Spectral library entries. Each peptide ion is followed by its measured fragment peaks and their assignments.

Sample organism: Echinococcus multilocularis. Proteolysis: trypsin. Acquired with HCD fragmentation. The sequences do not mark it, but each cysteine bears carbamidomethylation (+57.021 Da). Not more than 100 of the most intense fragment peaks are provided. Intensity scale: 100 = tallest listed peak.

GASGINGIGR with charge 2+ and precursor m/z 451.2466
• 69.071 3
• 70.066 18
• 72.082 47
• 74.061 5
• 84.045 4
• 84.081 24
• 86.097 100 imm(L/I)
• 86.102 2
• 86.103 4
• 87.056 2 imm(N)
• 101.071 25 a2
• 102.056 2
• 110.072 8
• 112.087 5 imm(R-NH3)
• 117.066 2 int SG-CO
• 120.081 3
• 127.087 2
• 129.066 24 b2
• 129.103 25
• 130.051 2
• 130.086 5
• 131.081 2
• 136.076 6
• 143.118 21
• 145.061 3 int SG
• 147.113 6
• 157.133 5
• 158.092 5 y1-NH3
• 169.097 3
• 169.133 3
• 171.076 5
• 171.113 24
• 171.149 3
• 172.072 2 int NG
• 175.119 17 y1
• 185.128 2
• 185.165 12
• 187.144 15
• 188.104 2 a3
• 197.128 4
• 198.088 4 b3-H2O
• 200.139 2 int IN-CO
• 201.087 2
• 201.123 4
• 212.139 3
• 213.160 3
• 215.114 2 y2-NH3
• 215.805 20
• 216.099 4 b3
• 226.119 4
• 228.134 3 int IN
• 230.151 2
• 232.140 10 y2
• 239.175 4
• 240.134 5 int SGI-H2O
• 244.166 3
• 246.156 5
• 251.150 2
• 254.117 2
• 255.108 13 b4-H2O
• 257.098 2
• 258.144 3 int SGI
• 272.136 4
• 272.170 3
• 273.120 5 b4
• 279.700 2
• 283.173 2
• 284.196 7
• 285.157 3 int GIN
• 302.629 6
• 302.671 4
• 315.165 4
• 332.118 3
• 340.197 4
• 341.123 3
• 341.182 2
• 345.224 6 y3
• 358.209 5
• 402.246 22 y4
• 417.221 11
• 418.219 2
• 433.207 3
• 442.239 2 parent-H2O++
• 481.250 2
• 482.233 3 b6-H2O
• 499.264 9 y5-NH3
• 501.245 2
• 516.289 54 y5
• 518.267 25
• 532.271 4
• 617.337 20
• 627.328 2
• 629.380 8 y6
• 668.379 2
• 686.394 18 y7
• 730.420 7
• 731.411 2
• 755.421 2 y8-H2O
• 773.425 12 y8
• 801.456 3
Confidence in the match: very high, 99%

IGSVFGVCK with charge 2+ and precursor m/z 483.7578
• 69.071 6
• 70.066 4
• 72.081 10 imm(V)
• 84.081 5 imm(K-NH3)
• 86.091 2
• 86.092 2
• 86.097 100 imm(L/I)
• 87.056 2
• 101.108 1 imm(K)
• 115.677 1
• 120.081 8 imm(F)
• 127.087 3
• 129.102 10 y1-H2O
• 130.087 2 y1-NH3
• 133.043 7 imm(C(cam))
• 136.077 2
• 141.102 6
• 143.118 7 a2
• 145.061 2 int GS
• 147.113 5 y1
• 155.082 1
• 157.097 2 int GV
• 159.092 1
• 159.113 9 int SV-CO
• 171.113 18 b2
• 175.119 2
• 187.109 2 int SV
• 191.119 1
• 193.099 1
• 197.130 1
• 198.124 2
• 205.098 2 int FG
• 216.386 6
• 216.416 4
• 216.436 4
• 216.457 1
• 226.119 6 int GSV-H2O
• 230.150 1 a3
• 235.142 1
• 237.787 1
• 240.134 9 b3-H2O
• 244.129 2 int GSV
• 258.144 7 b3
• 260.107 2 int VC
• 271.122 1
• 272.108 1
• 289.132 6 y2-H2O
• 290.117 2 y2-NH3
• 291.133 1
• 302.626 2
• 302.666 3
• 304.165 3 int VFG
• 307.143 33 y2
• 311.208 3
• 317.130 2 int GVC
• 329.219 2
• 339.202 2 b4-H2O
• 373.187 3
• 391.196 2 int GSVF
• 406.212 4 y3
• 430.207 2
• 448.220 2
• 463.233 14 y4
• 486.304 4
• 529.274 2
• 610.302 21 y5
• 696.441 2
• 709.369 3 y6
• 796.398 4 y7
• 835.421 2
• 853.431 9 y8
• 855.417 1
Confidence in the match: very high, 99%

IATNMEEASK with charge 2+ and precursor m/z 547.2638
• 84.045 3 imm(E-H2O)
• 84.081 7 imm(K-NH3)
• 86.097 100 imm(L/I)
• 86.103 3
• 87.056 2 imm(N)
• 104.053 2 imm(M)
• 110.071 3
• 110.233 2
• 129.067 2
• 129.103 10 y1-H2O
• 130.086 4 y1-NH3
• 134.876 2
• 147.112 7 y1
• 149.810 2
• 157.134 44 a2
• 170.092 2
• 171.078 2
• 173.092 4 int AT
• 185.129 34 b2
• 193.555 1
• 198.088 2 int TN-H2O
• 216.098 10 int TN
• 216.134 2 y2-H2O
• 216.580 14
• 218.094 2 int NM-CO
• 226.082 2
• 234.144 11 y2
• 241.154 2
• 246.091 2 int NM
• 259.096 2
• 261.089 4 int ME
• 269.123 2
• 286.177 3 b3
• 302.633 5
• 302.673 3
• 305.180 14 y3
• 332.229 2
• 337.187 2
• 365.464 2
• 390.135 3 int MEE
• 412.496 2
• 416.213 5 y4-H2O
• 434.226 14 y4
• 440.856 2
• 481.716 7 y9-H2O++
• 487.734 2
• 538.260 2 parent-H2O++
• 545.258 5 y5-H2O
• 563.271 13 y5
• 564.266 2
• 658.246 3
• 694.308 13 y6
• 791.328 3 y7-NH3
• 808.358 11 y7
• 909.400 20 y8
• 910.390 4
• 919.369 3
• 962.437 4 y9-H2O
• 963.415 2 y9-NH3
• 980.440 11 y9
• 981.426 3
Confidence in the match: very high, 99%

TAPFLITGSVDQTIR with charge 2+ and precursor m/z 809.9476
• 115.087 4
• 120.081 24 imm(F)
• 129.102 26
• 130.086 7
• 131.082 13
• 136.076 17
• 141.103 4
• 145.097 8 a2
• 147.113 16
• 155.081 3 b2-H2O
• 158.093 4 y1-NH3
• 159.077 6
• 159.092 3
• 169.097 5
• 171.113 4
• 173.093 8 b2
• 175.119 25 y1
• 183.149 25
• 185.093 4
• 185.165 6
• 197.129 4
• 199.181 9
• 201.087 4
• 201.123 5
• 211.144 11
• 212.103 4
• 213.160 5
• 215.139 4
• 217.134 48
• 226.119 3
• 226.155 5
• 227.176 6
• 245.129 85
• 251.151 4
• 252.133 5 b3-H2O
• 260.196 6
• 261.160 4
• 262.152 18
• 270.144 7 b3
• 282.182 4
• 288.203 5 y2
• 294.182 4
• 316.165 5 int APF
• 323.136 7
• 328.152 4
• 330.218 3
• 341.146 14
• 358.213 68 int PFL
• 375.236 15
• 392.192 3
• 397.208 5
• 399.202 8 b4-H2O
• 417.217 6 b4
• 420.187 7
• 423.262 7
• 438.201 4
• 441.241 8
• 443.303 6
• 471.299 8 int PFLI
• 479.262 7
• 512.288 12 b5-H2O
• 517.310 27 y4
• 530.299 8 b5
• 554.328 4
• 561.299 7
• 592.347 5
• 625.369 4 b6-H2O
• 632.344 8 y5
• 639.342 4
• 660.371 14
• 661.364 4
• 674.349 7
• 731.404 5 y6
• 741.337 5
• 759.438 6
• 818.439 13 y7
• 846.468 14
• 864.453 4
• 875.460 52 y8
• 881.474 4
• 917.516 7
• 919.493 4
• 932.490 5
• 958.496 4 y9-H2O
• 959.477 3 y9-NH3
• 976.507 100 y9
• 992.513 4
• 996.497 6
• 1031.548 7
• 1066.542 6
• 1067.548 13
• 1089.591 56 y10
• 1117.550 8
• 1118.531 5
• 1202.673 30 y11
• 1277.678 7
• 1298.707 8
• 1349.750 6 y12
• 1350.735 4
• 1446.778 4
Confidence in the match: very high, 99%

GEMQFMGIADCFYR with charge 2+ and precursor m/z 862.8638
• 120.081 68 imm(F)
• 129.103 29
• 130.065 17
• 130.087 8
• 133.043 5 imm(C(cam))
• 136.076 60 imm(Y)
• 141.066 7
• 147.113 10
• 149.074 18
• 157.097 5
• 158.092 7 y1-NH3
• 159.076 12 a2
• 159.092 11
• 169.134 7
• 171.113 5 int GI
• 175.119 32 y1
• 183.113 9
• 183.149 7
• 185.092 6
• 185.129 7 int IA
• 187.071 45 b2
• 197.128 8
• 201.124 20
• 203.119 5
• 205.097 5
• 209.104 9
• 211.145 7
• 213.087 20
• 214.118 7
• 217.081 11
• 229.119 16
• 242.150 9 int GIA
• 243.081 6
• 248.140 6 int QF-CO
• 260.106 45 int MQ
• 275.081 6
• 276.101 7
• 276.135 6 int QF
• 283.144 41 int FY-CO
• 286.139 7
• 288.117 14
• 301.128 7
• 302.135 5
• 302.636 9
• 311.139 10 int FY
• 312.156 8
• 318.110 19 b3
• 334.140 8
• 335.137 10
• 338.183 8 y2
• 340.146 5
• 372.168 10
• 375.170 5
• 380.156 6
• 390.148 12
• 401.204 6
• 407.174 14 int MQF
• 445.174 5
• 446.170 7 b4
• 447.170 8
• 485.252 9 y3
• 583.286 10
• 593.240 6 b5
• 631.263 5
• 645.281 55 y4
• 679.396 23
• 696.380 9
• 759.367 8
• 760.302 19 y5
• 767.405 10
• 772.368 5
• 794.424 12
• 810.514 10
• 831.346 55 y6
• 856.921 6
• 866.478 10
• 909.481 6
• 930.532 5
• 931.488 9
• 944.428 17 y7
• 984.425 5 y8-NH3
• 995.517 9
• 996.523 11
• 1001.449 100 y8
• 1089.557 10
• 1094.590 11
• 1132.491 69 y9
• 1165.606 6
• 1166.620 9
• 1274.637 16
• 1275.618 8
• 1279.562 48 y10
• 1281.584 6
• 1282.661 5
• 1373.694 9
• 1390.585 6 y11-NH3
• 1396.699 6
• 1407.614 6 y11
• 1504.733 7
• 1575.753 5
Confidence in the match: very high, 99%